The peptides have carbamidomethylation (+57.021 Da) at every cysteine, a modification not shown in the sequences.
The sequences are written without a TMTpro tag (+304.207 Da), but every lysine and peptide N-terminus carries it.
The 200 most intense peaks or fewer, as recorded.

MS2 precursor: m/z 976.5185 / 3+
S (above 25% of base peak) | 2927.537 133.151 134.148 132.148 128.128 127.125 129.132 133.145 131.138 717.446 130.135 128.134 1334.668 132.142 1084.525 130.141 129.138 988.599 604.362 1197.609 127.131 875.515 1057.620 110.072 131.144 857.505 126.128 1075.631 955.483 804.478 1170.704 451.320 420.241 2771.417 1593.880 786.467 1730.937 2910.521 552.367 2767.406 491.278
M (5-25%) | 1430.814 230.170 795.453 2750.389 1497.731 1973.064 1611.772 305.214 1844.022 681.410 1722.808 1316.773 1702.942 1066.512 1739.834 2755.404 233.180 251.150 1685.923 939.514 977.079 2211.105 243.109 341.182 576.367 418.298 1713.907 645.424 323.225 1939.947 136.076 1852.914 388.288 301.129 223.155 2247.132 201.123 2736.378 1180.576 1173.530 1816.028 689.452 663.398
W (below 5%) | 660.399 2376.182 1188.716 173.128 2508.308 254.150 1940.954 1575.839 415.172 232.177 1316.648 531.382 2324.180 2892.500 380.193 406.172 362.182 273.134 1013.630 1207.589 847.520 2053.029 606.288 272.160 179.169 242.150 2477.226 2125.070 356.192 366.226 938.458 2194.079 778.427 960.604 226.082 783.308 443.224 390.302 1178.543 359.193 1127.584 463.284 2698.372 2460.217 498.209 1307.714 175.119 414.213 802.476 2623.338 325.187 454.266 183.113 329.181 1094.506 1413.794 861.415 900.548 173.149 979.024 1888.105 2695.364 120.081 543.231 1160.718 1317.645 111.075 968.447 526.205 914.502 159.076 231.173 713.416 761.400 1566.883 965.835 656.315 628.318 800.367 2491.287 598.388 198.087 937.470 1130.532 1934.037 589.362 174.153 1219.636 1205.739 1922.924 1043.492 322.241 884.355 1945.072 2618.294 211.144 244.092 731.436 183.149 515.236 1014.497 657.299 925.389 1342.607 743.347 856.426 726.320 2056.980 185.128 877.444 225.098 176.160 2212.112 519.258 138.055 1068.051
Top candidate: DALISALSIQNYHLECNETK
Conf.: confident, 99%
PTMs: only the fixed ones
Chemical formula: C115[13C]14H209N29[15N]4O41S
Theoretical neutral mass: 2926.5356 Da
Intensity explained: 87%
From protein: Spectrin beta chain (LOC103066834, A0A9F2N7W4)
Residues: 949-968
Protein's organism: Python bivittatus
Stretches of unproven order: none
Peaks accounted for: 2927.537: precursor | 133.151: tag reporter | 134.148: tag reporter | 132.148: tag reporter | 128.128: tag reporter | 127.125: tag reporter | 129.132: tag reporter | 133.145: tag reporter | 131.138: tag reporter | 717.446: b4 | 130.135: tag reporter | 128.134: tag reporter | 1334.668: y8 | 132.142: tag reporter | 1084.525: y6 | 130.141: tag reporter | 129.138: tag reporter | 988.599: b7 | 604.362: b3 | 1197.609: y7 | 127.131: tag reporter | 875.515: b6 | 1057.620: b8-H2O | 110.072: immonium H | 131.144: tag reporter | 857.505: b6-H2O | 126.128: tag reporter | 1075.631: b8 | 955.483: y5 | 804.478: b5 | 1170.704: b9-H2O | 451.320: y1 | 420.241: b1 | 1593.880: b12 | 786.467: b5-H2O | 1730.937: b13 | 552.367: y2 | 491.278: b2 | 1430.814: b11 | 795.453: y4 | 1497.731: y9 | 1973.064: b15 | 1611.772: y10 | 305.214: intact tag | 1844.022: b14 | 681.410: y3 | 1722.808: y11-NH3 | 1316.773: b10 | 1702.942: a13 | 1066.512: y6-H2O | 1739.834: y11 | 251.150: int. HL | 2211.105: y16 | 243.109: int. QN | 576.367: a3 | 1713.907: b13-NH3 | 1939.947: y13 | 136.076: immonium Y | 1852.914: y12 | 301.129: int. YH | 223.155: int. HL-CO | 2247.132: b17 | 201.123: int. IS | 1180.576: y7-NH3 | 1816.028: a14 | 689.452: a4 | 663.398: y3-H2O | 2376.182: b18 | 1188.716: b9 | 173.128: int. IS-CO | 2508.308: y19 | 254.150: int. ISA-H2O | 1940.954: y13 iso1 | 415.172: int. NYH | 1316.648: y8-H2O | 2324.180: y17 | 380.193: int. HLE | 406.172: int. QNY | 362.182: int. HLE-H2O | 273.134: int. YH-CO | 847.520: a6 | 2053.029: y14 | 272.160: int. ISA | 242.150: int. IQ | 2477.226: b19 | 356.192: int. IQN | 938.458: y5-NH3 | 2194.079: y16-NH3 | 778.427: y4-NH3 | 960.604: a7 | 226.082: int. NE-H2O | 443.224: int. SIQN | 359.193: int. SALS | 463.284: a2 | 2460.217: b19-NH3 | 414.213: int. YHL | 183.113: int. IS-H2O | 329.181: int. SIQ | 1413.794: b11-NH3 | 861.415: y11-H2O(2+) | 543.231: int. QNYH | 1160.718: a9 | 1317.645: y8-H2O iso1 | 111.075: immonium H iso1 | 159.076: int. SA | 2491.287: y19-NH3 | 937.470: y5-H2O | 1922.924: y13-NH3 | 1945.072: a15 | 244.092: int. NE | 185.128: int. AL | 2212.112: y16 iso1 | 519.258: int. IQNY

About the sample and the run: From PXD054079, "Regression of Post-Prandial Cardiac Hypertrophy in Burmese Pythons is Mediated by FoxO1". The sample was sourced from Python bivittatus. Recorded for this sample: material: heart ventricle tissue; mixed: pooled feeding timepoints (TMT multiplex). For digestion, trypsin was used. Instrument used: Q Exactive HF-X. Fragment m/z values are singly charged equivalents where a charge could be assigned, and as recorded otherwise.